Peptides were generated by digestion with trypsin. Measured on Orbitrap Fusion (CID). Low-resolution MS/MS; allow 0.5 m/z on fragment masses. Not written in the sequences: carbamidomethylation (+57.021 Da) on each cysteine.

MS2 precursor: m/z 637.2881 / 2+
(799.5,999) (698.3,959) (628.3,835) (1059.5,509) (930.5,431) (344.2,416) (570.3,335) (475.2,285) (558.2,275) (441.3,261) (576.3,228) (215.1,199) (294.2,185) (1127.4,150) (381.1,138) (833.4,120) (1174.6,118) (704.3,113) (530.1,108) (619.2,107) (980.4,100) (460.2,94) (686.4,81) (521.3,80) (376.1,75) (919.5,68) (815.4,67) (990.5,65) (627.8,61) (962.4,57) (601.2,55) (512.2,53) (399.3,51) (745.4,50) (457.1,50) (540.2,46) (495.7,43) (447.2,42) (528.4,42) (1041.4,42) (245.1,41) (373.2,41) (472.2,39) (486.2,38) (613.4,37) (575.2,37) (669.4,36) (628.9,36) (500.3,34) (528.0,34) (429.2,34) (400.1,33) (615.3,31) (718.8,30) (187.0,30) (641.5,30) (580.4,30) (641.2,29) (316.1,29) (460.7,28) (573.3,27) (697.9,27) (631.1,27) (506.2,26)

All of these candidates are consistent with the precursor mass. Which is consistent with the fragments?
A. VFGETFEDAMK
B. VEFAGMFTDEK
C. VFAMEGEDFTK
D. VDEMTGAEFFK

VDEMTGAEFFK, candidate D.

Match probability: 99%
Annotation: 187.0 = a2; 215.1 = b2; 294.2 = y2; 316.1 = a3; 344.2 = b3; 441.3 = y3; 447.2 = a4; 457.1 = b4-H2O; 475.2 = b4; 521.3 = y9-H2O(2+); 530.1 = y9(2+); 558.2 = b5-H2O; 570.3 = y4; 576.3 = b5; 615.3 = b6-H2O; 628.3 = precursor-H2O(2+); 686.4 = b7-H2O; 698.3 = y6; 704.3 = b7; 799.5 = y7; 815.4 = b8-H2O; 833.4 = b8; 930.5 = y8; 962.4 = b9-H2O; 980.4 = b9; 1041.4 = y9-H2O; 1059.5 = y9; 1127.4 = b10; 1174.6 = y10